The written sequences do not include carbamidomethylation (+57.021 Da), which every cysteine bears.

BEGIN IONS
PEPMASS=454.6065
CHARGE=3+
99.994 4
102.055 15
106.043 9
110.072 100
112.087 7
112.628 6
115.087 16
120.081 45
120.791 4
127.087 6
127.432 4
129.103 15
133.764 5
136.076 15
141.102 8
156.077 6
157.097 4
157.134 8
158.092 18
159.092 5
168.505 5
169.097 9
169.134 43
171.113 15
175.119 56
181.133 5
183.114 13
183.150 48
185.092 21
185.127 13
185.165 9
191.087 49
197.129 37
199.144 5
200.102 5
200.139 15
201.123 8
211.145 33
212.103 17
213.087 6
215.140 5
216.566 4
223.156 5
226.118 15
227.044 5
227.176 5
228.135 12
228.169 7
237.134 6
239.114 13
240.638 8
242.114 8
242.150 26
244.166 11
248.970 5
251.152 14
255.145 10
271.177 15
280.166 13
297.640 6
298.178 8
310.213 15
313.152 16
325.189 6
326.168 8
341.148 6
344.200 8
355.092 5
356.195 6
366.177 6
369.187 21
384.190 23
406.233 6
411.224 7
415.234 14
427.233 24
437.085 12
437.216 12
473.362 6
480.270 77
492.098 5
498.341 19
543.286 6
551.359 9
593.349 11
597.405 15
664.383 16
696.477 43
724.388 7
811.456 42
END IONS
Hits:
- LGALPVFALPAHR (confidence 99%)
Modifications: none; Chemical formula: C65H104N18O14; Mass error: -0.2 ppm; Protein's organism: Streptomyces rimosus; Neutral mass: 1360.798 Da
Fragment ions:
110.072,H immonium
480.270,y4
175.119,y1
120.081,F immonium
811.456,y7
242.150,b3
158.092,y1-NH3
664.383,y6
171.113,b2
310.213,internal LPV
415.234,internal PVFA
593.349,y5
551.359,b6
240.638,y4^2
344.200,internal PVF
112.087,R-NH3 immonium
406.233,y7^2

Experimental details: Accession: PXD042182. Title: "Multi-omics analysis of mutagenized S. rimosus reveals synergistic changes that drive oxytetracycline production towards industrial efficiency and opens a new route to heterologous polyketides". In terms of species, the sample is from Streptomyces rimosus subsp. rimosus. Sample details: material: cells. Proteolytic enzyme: trypsin. Note that the instrument was Q Exactive HF. Note that fragments of known charge are reported as if singly charged.